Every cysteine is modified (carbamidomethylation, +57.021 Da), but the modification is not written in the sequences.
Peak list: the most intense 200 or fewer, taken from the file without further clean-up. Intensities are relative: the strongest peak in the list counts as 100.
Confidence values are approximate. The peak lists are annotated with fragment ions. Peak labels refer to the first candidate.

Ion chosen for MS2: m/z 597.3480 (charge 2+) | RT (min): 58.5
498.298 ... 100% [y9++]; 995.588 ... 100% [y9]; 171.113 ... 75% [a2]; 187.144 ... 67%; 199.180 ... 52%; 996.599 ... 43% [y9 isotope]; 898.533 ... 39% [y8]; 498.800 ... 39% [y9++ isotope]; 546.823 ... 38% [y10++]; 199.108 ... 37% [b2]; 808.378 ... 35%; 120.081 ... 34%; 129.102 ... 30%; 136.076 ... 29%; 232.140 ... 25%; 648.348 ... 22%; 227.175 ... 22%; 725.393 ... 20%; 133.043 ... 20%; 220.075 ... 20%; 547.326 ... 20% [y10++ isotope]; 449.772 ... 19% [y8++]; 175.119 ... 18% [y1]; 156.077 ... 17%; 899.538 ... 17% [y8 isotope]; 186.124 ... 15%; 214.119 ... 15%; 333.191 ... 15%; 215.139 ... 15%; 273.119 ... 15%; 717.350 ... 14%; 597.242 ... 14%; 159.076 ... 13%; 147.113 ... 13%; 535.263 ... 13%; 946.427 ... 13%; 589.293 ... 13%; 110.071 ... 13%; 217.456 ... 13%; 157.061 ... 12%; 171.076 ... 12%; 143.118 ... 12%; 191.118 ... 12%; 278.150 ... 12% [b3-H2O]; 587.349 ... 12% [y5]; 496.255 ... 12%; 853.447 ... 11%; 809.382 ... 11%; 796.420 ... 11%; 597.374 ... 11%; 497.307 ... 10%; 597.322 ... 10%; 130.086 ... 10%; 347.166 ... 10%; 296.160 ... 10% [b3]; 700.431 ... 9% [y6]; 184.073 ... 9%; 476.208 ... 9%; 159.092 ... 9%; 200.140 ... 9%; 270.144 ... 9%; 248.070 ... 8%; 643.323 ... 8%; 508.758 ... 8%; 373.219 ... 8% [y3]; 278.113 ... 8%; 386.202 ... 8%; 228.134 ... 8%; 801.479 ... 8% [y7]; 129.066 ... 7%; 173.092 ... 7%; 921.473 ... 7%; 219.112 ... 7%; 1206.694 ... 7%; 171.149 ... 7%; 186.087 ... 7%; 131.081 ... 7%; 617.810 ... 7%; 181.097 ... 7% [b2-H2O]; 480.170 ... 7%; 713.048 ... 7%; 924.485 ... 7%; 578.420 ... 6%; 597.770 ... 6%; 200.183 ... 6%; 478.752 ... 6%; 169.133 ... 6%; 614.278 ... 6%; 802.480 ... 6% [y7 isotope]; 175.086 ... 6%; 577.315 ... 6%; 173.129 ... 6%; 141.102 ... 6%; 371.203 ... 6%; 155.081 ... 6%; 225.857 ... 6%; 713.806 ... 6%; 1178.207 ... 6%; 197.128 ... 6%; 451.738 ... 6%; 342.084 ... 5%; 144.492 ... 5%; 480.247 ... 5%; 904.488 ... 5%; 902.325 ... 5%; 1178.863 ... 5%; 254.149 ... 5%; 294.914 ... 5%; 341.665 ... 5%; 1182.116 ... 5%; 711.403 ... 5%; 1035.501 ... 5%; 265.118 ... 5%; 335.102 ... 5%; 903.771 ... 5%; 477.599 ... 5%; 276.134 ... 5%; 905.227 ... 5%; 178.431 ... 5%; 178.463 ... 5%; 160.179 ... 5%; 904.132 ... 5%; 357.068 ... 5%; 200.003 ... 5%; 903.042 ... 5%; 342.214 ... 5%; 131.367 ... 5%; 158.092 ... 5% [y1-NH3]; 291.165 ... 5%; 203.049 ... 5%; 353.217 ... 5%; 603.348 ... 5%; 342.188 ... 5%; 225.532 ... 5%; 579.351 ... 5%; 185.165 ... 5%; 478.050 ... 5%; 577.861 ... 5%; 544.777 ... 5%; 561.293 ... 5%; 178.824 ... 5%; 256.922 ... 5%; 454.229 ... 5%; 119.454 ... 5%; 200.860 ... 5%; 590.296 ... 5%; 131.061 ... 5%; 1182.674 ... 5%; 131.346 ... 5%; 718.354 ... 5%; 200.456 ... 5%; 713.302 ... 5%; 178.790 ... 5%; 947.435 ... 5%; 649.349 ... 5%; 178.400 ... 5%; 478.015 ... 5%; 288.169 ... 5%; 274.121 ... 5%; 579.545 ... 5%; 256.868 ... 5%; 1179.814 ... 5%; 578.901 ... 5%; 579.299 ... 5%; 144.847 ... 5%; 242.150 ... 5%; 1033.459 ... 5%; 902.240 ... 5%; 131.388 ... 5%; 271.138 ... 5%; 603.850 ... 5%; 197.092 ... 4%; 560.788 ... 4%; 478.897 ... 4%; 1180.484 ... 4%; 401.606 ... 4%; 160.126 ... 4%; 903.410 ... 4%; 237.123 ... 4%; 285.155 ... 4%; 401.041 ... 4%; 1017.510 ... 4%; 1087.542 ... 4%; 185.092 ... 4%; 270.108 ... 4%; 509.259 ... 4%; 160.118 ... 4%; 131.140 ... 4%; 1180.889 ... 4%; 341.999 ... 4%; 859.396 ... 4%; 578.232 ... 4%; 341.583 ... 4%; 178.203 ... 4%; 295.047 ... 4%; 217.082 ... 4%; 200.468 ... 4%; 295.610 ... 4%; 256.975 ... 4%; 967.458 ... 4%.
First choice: TPPPTITIPTR (confidence 0.99)
Formula: C54H92N14O16
Precursor error: -0.1 ppm
Share of listed intensity explained: 30%
Bond coverage: 8 of 10
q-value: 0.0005
Species: Phaffia rhodozyma
Stretches of unproven order: T7-I8, P9-T10
Further peaks fit a co-eluting peptide: CSSSEFYWK (2+, m/z 597.25): y1 147.113, b2 248.070, y2 333.191, b3 335.102, y3 496.255, y4 643.323, y6 859.396, y7 946.427, y8 1033.459

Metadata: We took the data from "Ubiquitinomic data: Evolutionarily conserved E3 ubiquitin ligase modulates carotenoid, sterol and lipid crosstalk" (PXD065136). This one is from Phaffia rhodozyma. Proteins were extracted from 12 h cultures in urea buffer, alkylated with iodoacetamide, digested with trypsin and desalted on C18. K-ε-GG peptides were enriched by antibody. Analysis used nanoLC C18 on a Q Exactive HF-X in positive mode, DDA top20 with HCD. Sample details: strain: CBS 6938; material: cells; time: 12 h culture; extract: K-ε-GG ubiquitin remnant peptide enrichment. Protease used: trypsin. Fragmentation by HCD; spectra measured on Q Exactive HF-X.